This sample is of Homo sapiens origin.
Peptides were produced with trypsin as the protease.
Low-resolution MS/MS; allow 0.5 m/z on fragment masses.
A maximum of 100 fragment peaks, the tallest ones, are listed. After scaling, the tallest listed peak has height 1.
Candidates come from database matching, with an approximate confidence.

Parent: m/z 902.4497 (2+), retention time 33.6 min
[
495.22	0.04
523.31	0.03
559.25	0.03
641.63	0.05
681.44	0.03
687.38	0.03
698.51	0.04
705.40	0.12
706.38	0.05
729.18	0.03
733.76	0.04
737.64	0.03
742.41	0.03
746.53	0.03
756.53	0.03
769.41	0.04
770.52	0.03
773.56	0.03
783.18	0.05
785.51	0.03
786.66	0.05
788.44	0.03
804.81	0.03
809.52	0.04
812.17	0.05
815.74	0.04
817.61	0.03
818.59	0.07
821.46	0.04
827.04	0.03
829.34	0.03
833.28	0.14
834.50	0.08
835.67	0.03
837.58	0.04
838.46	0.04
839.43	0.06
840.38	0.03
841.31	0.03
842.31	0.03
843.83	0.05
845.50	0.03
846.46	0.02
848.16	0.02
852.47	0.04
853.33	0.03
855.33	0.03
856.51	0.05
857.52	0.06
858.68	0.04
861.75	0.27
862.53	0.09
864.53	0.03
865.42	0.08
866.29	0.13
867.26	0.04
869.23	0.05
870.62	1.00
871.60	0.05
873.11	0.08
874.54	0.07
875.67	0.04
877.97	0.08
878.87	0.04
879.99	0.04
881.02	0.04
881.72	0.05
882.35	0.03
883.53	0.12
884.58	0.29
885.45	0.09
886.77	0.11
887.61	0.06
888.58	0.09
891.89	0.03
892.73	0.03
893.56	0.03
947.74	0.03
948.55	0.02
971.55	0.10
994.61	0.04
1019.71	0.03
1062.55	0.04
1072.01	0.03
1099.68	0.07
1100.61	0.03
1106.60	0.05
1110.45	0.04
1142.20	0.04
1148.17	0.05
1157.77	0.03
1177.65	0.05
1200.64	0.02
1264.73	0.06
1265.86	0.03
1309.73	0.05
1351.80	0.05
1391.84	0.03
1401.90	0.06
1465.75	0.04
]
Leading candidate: PAAVNSSASADKPLSNM[Oxidation]K
Reliability: 0.99
Mods: oxidation on M17
Monoisotopic mass: 1802.8833 Da
Intensity explained: 17%
Cleavages seen: 10 of 17
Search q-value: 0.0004
Source protein: Poly [ADP-ribose] polymerase 1 (PARP1, P09874)
Species: Homo sapiens
Measured neutral mass: 1802.885 Da
Stretches of unproven order: P1-V4, P13-L14, S15-K18
Peak annotations: 495.22 is y4, 523.31 is b6-NH3, 681.44 is b8-NH3, 698.51 is b8, 705.40 is y6, 706.38 is y6 isotope, 785.51 is b9, 839.43 is b10-NH3, 840.38 is b10-NH3 isotope, 856.51 is b10, 948.55 is y8, 971.55 is b11, 1099.68 is b12, 1100.61 is b12 isotope, 1106.60 is y10, 1177.65 is y11, 1264.73 is y12, 1265.86 is y12 isotope, 1309.73 is b14, 1351.80 is y13, 1465.75 is y14